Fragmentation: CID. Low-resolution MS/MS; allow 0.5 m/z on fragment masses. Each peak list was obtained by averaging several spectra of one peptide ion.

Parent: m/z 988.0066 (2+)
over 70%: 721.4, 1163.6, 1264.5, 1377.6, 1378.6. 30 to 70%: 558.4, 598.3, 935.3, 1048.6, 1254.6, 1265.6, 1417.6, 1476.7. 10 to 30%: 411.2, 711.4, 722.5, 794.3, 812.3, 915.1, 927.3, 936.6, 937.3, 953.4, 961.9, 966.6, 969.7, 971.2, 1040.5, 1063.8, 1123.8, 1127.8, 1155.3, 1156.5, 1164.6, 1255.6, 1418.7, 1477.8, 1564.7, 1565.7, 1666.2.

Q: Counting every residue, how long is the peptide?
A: The peptide is 17 residues long.

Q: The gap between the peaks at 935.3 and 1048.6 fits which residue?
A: The gap amounts to 113.3; the matching residue is leucine or isoleucine (L/I) at residue mass 113.1.

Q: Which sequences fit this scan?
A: VEAAQVLTDLDVYFTYK
Match confidence: 99%

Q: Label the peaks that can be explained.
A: 411.2 = y3; 558.4 = y4; 721.4 = y5; 935.3 = y7; 1048.6 = y8; 1163.6 = y9; 1264.5 = y10; 1377.6 = y11; 1476.7 = y12; 598.3 = b6; 711.4 = b7; 812.3 = b8; 927.3 = b9; 1040.5 = b10; 1155.3 = b11; 1254.6 = b12; 1417.6 = b13; 1564.7 = b14; 794.3 = b8-H2O; 722.5 = y5 isotope; 1164.6 = y9 isotope; 1255.6 = b12 isotope; 1265.6 = y10 isotope; 1378.6 = y11 isotope; 1418.7 = b13 isotope; 1477.8 = y12 isotope; 1565.7 = b14 isotope

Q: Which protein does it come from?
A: Nuclear cap-binding protein subunit 1 (cbc1, O14253), residues 335 to 351.

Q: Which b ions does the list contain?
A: b6, b7, b8, b9, b10, b11, b12, b13 and b14.